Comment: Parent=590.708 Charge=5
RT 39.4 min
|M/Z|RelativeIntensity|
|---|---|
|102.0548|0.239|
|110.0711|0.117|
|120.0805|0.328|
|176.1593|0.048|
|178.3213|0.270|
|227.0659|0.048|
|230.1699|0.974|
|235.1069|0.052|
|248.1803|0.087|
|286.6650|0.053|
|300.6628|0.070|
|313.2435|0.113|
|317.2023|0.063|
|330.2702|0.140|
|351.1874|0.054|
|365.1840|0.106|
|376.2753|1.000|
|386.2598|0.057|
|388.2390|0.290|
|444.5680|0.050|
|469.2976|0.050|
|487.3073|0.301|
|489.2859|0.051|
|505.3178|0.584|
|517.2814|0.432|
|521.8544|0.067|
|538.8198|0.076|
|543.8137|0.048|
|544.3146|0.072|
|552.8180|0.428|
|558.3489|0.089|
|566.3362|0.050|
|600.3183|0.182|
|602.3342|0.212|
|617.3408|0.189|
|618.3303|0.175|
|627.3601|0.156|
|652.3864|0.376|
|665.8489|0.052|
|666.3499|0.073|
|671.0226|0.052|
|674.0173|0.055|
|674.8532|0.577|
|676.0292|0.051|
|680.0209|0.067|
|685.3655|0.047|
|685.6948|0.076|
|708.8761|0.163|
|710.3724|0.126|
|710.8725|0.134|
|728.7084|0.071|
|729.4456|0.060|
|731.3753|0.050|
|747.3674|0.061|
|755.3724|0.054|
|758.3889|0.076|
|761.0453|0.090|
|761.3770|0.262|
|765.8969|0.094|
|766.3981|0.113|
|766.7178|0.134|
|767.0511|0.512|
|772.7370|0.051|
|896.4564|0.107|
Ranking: {"[+229.1629]-SAETEK[+229.1629]EMANM[+15.9949]K[+229.1629]EDFEK[+229.1629]": "45%", "[+229.1629]-SAETEK[+229.1629]EM[+15.9949]ANMK[+229.1629]EDFEK[+229.1629]": "45%"}
Protein: Myosin-4 (Myh4, Q5SX39)
Location: 846-862
Organism: Mus musculus
Measured neutral mass: 2948.504 Da
Identified fragments, taking the likeliest candidate:
- y1, 376.2753
- intact tag, 230.1699
- y2, 505.3178
- b3, 517.2814
- b6 2+, 552.8180
- y3, 652.3864
- F immonium, 120.0805
- y2-H2O, 487.3073
- b2, 388.2390
- E immonium, 102.0548
- internal K[+229.1629]ED, 602.3342
- b7 2+, 617.3408
- b4-H2O, 600.3183
- b4, 618.3303
- y6 2+, 627.3601
- b14 3+, 766.7178
- b10-H2O 2+, 766.3981
- y5, 896.4564
- b12 3+ isotope, 685.6948
- b1, 317.2023
- b5, 747.3674
- a3, 489.2859
- b6-H2O 2+, 543.8137
- b12 3+, 685.3655

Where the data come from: Biological source: Mus musculus. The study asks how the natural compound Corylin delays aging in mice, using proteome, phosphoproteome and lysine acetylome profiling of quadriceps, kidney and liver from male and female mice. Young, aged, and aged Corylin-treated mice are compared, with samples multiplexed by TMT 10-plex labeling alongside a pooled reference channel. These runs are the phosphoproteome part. Conditions of this sample: strain: C57BL/6J; material: quadriceps muscle; extract: TiO2 phosphopeptide enrichment (acetyl-lysine flow-through); sex: female; mixed groups: young, aged, aged + Corylin, pooled reference. enzyme=trypsin. Acquisition instrument: Orbitrap Fusion Lumos.